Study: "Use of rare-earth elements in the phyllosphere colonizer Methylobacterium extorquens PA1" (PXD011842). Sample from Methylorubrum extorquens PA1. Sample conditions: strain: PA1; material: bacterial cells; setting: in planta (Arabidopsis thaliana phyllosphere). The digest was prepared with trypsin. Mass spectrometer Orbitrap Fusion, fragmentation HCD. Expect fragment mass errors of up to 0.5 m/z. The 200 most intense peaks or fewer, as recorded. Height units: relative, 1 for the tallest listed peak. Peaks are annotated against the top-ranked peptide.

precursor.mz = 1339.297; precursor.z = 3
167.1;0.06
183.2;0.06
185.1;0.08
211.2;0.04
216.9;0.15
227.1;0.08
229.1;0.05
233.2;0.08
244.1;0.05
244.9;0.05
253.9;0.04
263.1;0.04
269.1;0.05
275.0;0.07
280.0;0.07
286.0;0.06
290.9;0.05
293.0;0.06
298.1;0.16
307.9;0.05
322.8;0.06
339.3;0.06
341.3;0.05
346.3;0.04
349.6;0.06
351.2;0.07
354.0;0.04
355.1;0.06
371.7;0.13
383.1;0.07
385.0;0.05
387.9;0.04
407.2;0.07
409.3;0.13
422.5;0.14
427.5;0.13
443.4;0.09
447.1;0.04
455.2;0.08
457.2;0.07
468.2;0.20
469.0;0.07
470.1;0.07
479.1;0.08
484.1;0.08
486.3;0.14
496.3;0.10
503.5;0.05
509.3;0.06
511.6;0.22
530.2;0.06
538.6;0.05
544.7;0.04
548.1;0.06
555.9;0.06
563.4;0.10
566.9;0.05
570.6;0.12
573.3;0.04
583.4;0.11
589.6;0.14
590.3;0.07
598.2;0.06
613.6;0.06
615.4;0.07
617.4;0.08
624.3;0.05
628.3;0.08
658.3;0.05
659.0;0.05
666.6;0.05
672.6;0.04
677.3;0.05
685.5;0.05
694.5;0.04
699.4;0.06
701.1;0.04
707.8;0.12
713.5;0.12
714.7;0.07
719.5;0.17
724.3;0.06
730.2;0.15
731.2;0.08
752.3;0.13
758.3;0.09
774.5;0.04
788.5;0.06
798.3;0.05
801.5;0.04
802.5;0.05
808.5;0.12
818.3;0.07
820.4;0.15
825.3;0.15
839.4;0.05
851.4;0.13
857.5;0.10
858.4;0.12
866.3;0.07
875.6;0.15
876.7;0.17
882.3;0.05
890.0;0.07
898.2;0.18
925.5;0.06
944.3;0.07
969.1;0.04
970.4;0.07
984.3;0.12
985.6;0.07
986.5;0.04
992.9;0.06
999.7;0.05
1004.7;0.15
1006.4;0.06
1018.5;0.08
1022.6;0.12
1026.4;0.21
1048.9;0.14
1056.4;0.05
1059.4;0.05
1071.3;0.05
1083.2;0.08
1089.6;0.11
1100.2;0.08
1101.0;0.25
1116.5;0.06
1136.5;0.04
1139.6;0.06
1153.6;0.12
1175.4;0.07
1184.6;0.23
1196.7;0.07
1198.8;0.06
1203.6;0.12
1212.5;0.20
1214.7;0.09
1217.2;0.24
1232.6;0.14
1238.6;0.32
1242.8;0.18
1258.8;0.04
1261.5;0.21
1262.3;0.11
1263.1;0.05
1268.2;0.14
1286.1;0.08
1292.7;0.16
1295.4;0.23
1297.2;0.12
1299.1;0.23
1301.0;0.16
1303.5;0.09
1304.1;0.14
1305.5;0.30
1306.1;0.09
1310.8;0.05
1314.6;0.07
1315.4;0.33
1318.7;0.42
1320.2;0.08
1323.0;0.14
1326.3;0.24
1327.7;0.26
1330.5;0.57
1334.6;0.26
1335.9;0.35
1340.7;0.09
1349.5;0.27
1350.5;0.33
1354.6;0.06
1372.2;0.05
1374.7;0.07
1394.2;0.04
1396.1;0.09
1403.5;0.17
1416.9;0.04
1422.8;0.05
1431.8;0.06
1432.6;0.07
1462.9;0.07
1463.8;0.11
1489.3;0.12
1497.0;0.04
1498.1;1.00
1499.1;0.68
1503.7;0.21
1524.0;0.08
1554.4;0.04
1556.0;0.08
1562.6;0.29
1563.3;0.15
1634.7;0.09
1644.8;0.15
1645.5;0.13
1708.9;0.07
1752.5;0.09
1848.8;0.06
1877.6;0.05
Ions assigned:
801.5	y7
1303.5	y12
1374.7	y13
1431.8	y14
808.5	y16(2+)
969.1	y19(2+)
1184.6	y23(2+)
1305.5	y25(2+)
1349.5	y26(2+)
1498.1	y29(2+)
1562.6	y30(2+)
1238.6	y35(3+)
1022.6	b9
496.3	b5-18
583.4	b6-18
486.3	a5
730.2	y6 or b7
1432.6	y14 13C
Peptide matches: {"ESSPLSEYEPAESLEGNFLSAYIAGASKDTAAAASYYR": "90%"}
Intensity explained: 16%; Residues the ladder does not order: E1-S3, P4-Y8, P10-E12, L14-E15, G16-L19, S20-Y22, I23-A24, S27-A31, A32-R38